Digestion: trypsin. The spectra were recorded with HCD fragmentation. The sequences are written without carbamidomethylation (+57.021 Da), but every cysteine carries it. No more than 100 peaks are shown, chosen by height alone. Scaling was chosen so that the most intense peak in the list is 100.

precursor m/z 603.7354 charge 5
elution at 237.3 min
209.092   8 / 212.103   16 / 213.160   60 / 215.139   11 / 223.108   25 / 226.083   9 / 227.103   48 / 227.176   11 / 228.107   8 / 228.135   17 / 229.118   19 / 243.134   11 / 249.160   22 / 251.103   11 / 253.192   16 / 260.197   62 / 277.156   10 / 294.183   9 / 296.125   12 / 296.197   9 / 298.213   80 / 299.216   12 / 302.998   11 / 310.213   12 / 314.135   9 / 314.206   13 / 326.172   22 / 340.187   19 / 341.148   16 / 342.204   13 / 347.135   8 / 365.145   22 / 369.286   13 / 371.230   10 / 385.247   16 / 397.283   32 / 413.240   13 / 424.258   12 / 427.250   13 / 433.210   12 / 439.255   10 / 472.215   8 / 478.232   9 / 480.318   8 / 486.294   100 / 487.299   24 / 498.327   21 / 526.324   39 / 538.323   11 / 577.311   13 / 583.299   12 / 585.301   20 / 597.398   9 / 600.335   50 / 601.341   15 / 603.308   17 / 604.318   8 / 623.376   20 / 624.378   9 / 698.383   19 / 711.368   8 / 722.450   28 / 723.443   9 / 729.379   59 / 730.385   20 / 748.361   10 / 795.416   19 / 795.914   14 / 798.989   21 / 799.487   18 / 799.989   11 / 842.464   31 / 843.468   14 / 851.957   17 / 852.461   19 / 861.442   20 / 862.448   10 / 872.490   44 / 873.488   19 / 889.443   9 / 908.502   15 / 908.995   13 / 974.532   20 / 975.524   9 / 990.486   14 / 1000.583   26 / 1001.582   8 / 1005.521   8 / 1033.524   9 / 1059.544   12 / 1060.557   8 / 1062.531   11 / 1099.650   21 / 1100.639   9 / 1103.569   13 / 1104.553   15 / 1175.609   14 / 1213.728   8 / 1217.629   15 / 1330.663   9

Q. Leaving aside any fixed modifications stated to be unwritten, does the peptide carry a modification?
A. Modifications to report: none.

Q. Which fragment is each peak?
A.
y_2 260.197
b_3 298.213
b_3 13C 299.216
int PVI 310.213
int VEP 326.172
int PEI 340.187
int ENP 341.148
int LVE 342.204
int NSY-H2O 347.135
int NSY 365.145
a_4 369.286
y_3-H2O 371.230
b_4 397.283
int PVIN 424.258
int LVEP 439.255
int AERD 472.215
int INSY 478.232
y_4 486.294
y_4 13C 487.299
a_5 498.327
b_5 526.324
y_5 600.335
y_5 13C 601.341
b_6 623.376
b_6 13C 624.378
y_6-H2O 711.368
b_7 722.450
y_6 729.379
y_6 13C 730.385
y_13²⁺ 795.416
y_13²⁺ 13C 795.914
y_7 842.464
y_7 13C 843.468
y_14²⁺ 851.957
y_14²⁺ 13C 852.461
y_15²⁺ 908.502
y_8 1005.521

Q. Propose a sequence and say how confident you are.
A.
- ALLVEPVINSYLLAERDLYLENPEIK, 99%

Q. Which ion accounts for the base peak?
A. The ion at m/z 486.294 is y_4, corresponding to the last 4 residues (PEIK), charge 1+.

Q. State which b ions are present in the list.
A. b3, b4, b5, b6 and b7.

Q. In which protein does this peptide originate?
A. Protein-glutamine gamma-glutamyltransferase 2 (TGM2, P21980), residues 565 to 590.